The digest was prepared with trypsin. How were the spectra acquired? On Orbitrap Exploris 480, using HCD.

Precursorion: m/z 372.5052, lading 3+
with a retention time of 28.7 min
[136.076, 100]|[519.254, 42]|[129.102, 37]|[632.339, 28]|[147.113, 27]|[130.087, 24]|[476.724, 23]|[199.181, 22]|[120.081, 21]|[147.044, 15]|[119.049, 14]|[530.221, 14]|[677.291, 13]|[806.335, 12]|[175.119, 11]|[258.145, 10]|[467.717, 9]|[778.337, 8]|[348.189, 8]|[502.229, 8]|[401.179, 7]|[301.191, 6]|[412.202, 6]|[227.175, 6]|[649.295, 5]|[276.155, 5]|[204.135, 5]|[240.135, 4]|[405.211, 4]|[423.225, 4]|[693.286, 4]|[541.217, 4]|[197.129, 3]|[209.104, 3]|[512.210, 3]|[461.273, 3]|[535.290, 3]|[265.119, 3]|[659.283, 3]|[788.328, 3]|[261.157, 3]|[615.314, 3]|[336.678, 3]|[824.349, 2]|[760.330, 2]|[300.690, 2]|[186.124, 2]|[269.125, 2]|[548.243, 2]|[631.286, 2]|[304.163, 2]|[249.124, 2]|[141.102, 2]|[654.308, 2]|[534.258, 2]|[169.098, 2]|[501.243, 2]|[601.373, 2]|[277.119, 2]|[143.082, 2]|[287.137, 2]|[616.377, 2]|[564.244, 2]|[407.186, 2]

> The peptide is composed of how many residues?
8 amino acid residues.

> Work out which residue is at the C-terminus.
Lysine, written K.

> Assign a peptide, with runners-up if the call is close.
YERDEFEK, 99%

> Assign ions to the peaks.
immonium F at 120.08, y1-18 at 129.10, y1-17 at 130.09, immonium Y at 136.08, y1 at 147.11, EF-28 internal at 249.12, y2-18 at 258.15, a2 at 265.12, y2 at 276.16, EF internal at 277.12, ERD internal at 401.18, y3-18 at 405.21, y6^2 at 412.20, y3 at 423.23, y7-18^2 at 467.72, y7^2 at 476.72, ERDE internal at 530.22, y4-18 at 534.26, b4 at 564.24, b5 at 693.29

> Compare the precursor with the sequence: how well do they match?
The expected m/z is 372.5050, making the error +0.6 ppm.

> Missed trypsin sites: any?
1 missed, following R3.